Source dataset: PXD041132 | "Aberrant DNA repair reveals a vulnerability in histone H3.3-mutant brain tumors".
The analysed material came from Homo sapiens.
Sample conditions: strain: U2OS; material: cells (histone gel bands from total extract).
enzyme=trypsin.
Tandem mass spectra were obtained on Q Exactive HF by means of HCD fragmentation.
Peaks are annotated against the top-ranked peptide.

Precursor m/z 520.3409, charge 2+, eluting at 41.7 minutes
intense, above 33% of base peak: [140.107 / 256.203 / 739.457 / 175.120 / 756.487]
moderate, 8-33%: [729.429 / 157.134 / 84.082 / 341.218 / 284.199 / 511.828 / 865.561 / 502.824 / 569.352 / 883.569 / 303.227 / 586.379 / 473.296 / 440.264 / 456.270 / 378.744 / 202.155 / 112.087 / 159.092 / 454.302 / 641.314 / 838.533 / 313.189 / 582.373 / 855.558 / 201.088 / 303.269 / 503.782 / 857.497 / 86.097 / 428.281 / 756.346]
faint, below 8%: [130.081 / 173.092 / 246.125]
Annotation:
  86.10 immonium L/I
  112.09 immonium R-NH3
  157.13 a(1)+
  175.12 y(1)+
  256.20 a(2)+
  284.20 b(2)+
  341.22 b(3)+
  378.74 y(7)++
  428.28 y(8)++
  454.30 b(4)+
  456.27 y(4)-NH3+
  473.30 y(4)+
  511.83 prec-NH3++
  569.35 y(5)-NH3+
  586.38 y(5)+
  739.46 y(7)-NH3+
  756.49 y(7)+
  838.53 y(8)-NH3+
  855.56 y(8)+
  865.56 b(8)+
Leading candidate: K(+56.03)VGLIAARR, 85% / something else, 15%
Elemental formula: C46H86N16O11; Calculated mass: 1038.6662 Da; Share of listed intensity explained: 59%; Bond coverage: 6 of 8; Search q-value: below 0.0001; Species: Homo sapiens; Measured neutral mass: 1038.667 Da